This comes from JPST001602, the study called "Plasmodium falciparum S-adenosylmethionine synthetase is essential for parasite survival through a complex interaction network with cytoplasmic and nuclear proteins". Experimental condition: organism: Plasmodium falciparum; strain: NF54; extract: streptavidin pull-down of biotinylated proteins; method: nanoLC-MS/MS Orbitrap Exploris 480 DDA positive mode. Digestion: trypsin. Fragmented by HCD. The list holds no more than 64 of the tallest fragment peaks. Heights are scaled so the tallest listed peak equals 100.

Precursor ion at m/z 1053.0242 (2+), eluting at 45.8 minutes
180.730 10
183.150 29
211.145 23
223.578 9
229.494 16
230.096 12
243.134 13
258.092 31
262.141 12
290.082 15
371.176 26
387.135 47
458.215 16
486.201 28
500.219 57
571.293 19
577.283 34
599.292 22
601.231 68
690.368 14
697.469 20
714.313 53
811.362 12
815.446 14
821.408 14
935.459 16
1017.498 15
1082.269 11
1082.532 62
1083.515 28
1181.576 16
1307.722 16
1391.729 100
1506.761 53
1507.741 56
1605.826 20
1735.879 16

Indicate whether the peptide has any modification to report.
Yes, it carries carbamidomethylation on C3.

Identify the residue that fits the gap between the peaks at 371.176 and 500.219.
For a gap of 129.043, the match is glutamate (E), with residue mass 129.043.

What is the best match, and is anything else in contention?
LPC[+57.0215]EVDPLVFNMISDIDK
ID confidence: 99%
Close rivals: n/a

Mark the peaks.
1391.729 = y12, 601.231 = internal PC[+57.0215]EVD, 1082.532 = y9, 500.219 = b4, 1506.761 = y13, 714.313 = b6, 387.135 = internal PC[+57.0215]E, 577.283 = y5, 258.092 = internal PC[+57.0215], 183.150 = a2, 486.201 = internal PC[+57.0215]EV, 371.176 = b3, 211.145 = b2, 599.292 = b5, 1605.826 = y14, 571.293 = a5, 1181.576 = y10, 935.459 = y8, 290.082 = internal C[+57.0215]E, 821.408 = y7, 690.368 = y6, 811.362 = b7, 230.096 = internal PC[+57.0215]-CO, 262.141 = y2

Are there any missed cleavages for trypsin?
No missed sites.

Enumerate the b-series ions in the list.
b2, b3, b4, b5, b6 and b7.

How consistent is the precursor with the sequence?
m/z (calc) = 1053.0183; error = +5.6 ppm.